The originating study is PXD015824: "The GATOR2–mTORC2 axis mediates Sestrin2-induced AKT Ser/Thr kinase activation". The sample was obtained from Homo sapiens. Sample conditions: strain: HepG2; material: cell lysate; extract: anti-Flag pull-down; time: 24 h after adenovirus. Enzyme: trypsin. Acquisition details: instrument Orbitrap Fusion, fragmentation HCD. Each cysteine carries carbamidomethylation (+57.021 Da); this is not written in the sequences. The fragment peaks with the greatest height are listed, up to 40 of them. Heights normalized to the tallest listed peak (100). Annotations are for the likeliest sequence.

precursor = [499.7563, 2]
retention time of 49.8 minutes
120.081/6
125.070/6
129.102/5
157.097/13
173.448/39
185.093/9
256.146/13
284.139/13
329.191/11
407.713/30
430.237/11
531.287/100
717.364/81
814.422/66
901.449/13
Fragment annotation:
329.191	y3 +PGR
430.237	y4 +T
531.287	y5 +T
717.364	y6 +W
814.422	y7 +P
407.713	y7^2
901.449	y8 +S
185.093	b2 +PS
157.097	a2
256.146	int(PW-CO)
284.139	int(PW)
Match: PSPWTTPGR
Confidence in the match: 99%
Other candidates: none
Monoisotopic mass: 997.4981 Da; Precursor mass error: -0.1 ppm; Explained intensity: 86%; Cleavages seen: 6 of 8; From protein: Filamin-binding LIM protein 1 (FBLIM1, Q8WUP2); Protein's organism: Homo sapiens; Measured neutral mass: 997.498 Da; Residues the ladder does not order: P7-R9